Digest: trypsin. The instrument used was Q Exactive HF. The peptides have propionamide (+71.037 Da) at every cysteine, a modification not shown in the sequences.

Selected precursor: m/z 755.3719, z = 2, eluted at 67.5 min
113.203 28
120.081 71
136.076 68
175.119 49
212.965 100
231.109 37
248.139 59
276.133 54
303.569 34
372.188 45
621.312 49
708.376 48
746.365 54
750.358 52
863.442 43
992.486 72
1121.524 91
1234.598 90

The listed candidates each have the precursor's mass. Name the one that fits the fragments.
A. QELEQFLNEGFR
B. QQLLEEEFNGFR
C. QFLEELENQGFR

Best fit: C

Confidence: near certain, 99%
Peak identities: 120.081: immonium F | 175.119: y1 | 248.139: a2 | 276.133: b2 | 372.188: b3-NH3 | 621.312: y5 | 746.365: precursor-H2O++ | 750.358: y6 | 863.442: y7 | 992.486: y8 | 1121.524: y9 | 1234.598: y10